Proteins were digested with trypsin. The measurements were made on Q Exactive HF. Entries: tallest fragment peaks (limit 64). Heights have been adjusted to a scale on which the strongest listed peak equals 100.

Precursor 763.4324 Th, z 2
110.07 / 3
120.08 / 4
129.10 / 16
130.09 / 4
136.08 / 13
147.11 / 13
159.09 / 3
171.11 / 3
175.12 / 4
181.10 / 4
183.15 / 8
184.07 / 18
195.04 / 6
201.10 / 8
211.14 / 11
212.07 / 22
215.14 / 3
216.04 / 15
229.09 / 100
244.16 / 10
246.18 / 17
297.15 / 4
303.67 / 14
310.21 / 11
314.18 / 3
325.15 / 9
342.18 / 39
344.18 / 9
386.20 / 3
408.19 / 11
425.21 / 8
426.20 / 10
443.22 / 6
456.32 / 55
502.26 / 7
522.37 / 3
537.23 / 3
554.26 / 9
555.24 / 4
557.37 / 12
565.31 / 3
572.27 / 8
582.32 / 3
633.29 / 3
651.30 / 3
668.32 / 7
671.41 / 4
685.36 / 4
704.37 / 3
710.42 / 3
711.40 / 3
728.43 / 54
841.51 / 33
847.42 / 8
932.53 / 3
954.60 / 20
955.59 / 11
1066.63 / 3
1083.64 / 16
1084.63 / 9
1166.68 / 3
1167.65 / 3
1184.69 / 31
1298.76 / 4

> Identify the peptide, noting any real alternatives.
NNITELIGNTPIVK (confidence 0.99)

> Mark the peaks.
y1-H2O: 129.10
y1-NH3: 130.09
y1: 147.11
internal IG: 171.11
internal PI-CO: 183.15
a2: 201.10
internal PI: 211.14
b2-NH3: 212.07
internal IT: 215.14
b2: 229.09
y2: 246.18
internal PIV: 310.21
a3: 314.18
b3-NH3: 325.15
b3: 342.18
internal ITE: 344.18
internal IGNT: 386.20
b4-H2O: 425.21
b4-NH3: 426.20
b4: 443.22
y4: 456.32
b5-H2O: 554.26
b5-NH3: 555.24
y5: 557.37
b5: 572.27
b6-NH3: 668.32
y6: 671.41
y7-H2O: 710.42
y7-NH3: 711.40
y7: 728.43
y8: 841.51
y9: 954.60
y10-NH3: 1066.63
y10: 1083.64
y11-H2O: 1166.68
y11-NH3: 1167.65
y11: 1184.69

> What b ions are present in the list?
b2, b3, b4 and b5.